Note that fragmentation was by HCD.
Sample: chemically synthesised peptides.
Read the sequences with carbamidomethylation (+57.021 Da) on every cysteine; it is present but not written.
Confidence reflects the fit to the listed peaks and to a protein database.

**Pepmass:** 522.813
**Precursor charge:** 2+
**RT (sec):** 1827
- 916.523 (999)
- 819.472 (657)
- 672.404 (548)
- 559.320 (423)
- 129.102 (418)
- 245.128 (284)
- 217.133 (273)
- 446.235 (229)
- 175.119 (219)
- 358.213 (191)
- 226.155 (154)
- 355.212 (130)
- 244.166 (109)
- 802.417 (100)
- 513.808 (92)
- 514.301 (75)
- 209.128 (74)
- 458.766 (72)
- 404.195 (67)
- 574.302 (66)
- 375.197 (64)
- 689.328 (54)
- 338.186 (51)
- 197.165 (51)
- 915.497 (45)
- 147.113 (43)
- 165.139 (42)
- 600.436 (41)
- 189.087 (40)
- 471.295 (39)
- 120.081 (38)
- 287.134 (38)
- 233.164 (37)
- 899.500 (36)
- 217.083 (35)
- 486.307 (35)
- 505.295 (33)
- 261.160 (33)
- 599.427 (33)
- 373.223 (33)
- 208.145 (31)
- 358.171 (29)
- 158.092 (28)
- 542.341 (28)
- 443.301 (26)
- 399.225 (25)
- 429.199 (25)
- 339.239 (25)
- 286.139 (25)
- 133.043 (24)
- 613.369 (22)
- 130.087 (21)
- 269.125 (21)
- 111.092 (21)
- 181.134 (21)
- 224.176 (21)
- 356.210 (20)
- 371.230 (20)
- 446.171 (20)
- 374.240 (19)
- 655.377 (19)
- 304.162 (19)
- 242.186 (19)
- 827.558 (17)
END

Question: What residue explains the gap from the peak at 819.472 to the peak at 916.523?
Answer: The peaks are 97.051 apart, matching proline (P) with residue mass 97.053.

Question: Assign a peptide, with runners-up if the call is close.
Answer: KPFLLAAER
Confidence in the match: firm
Next best: none in contention

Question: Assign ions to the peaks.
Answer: imm. F at 120.081 | y1-NH3 at 158.092 | y1 at 175.119 | b2-H2O at 208.145 | b2-NH3 at 209.128 | internal-PF-CO at 217.133 | b2 at 226.155 | internal-FL-CO at 233.164 | internal-PF at 245.128 | internal-FL at 261.160 | y2-NH3 at 287.134 | y2 at 304.162 | b3-H2O at 355.212 | y3-NH3 at 358.171 | internal-PFL at 358.213 | b3 at 373.223 | y3 at 375.197 | y4 at 446.235 | y8++ at 458.766 | internal-PFLL at 471.295 | b4 at 486.307 | prec-H2O++ at 513.808 | prec-NH3++ at 514.301 | y5 at 559.320 | internal-PFLLAA at 613.369 | y6-NH3 at 655.377 | y6 at 672.404 | y7 at 819.472 | y8-NH3 at 899.500 | y8 at 916.523

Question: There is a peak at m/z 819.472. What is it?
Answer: The ion y7 gives the peak at m/z 819.472; it corresponds to the last 7 residues (FLLAAER), charge 1+.

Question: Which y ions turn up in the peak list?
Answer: y1, y2, y3, y4, y5, y6, y7 and y8.

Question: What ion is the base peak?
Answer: That peak, m/z 916.523, is y8: the last 8 residues (PFLLAAER), charge 1+.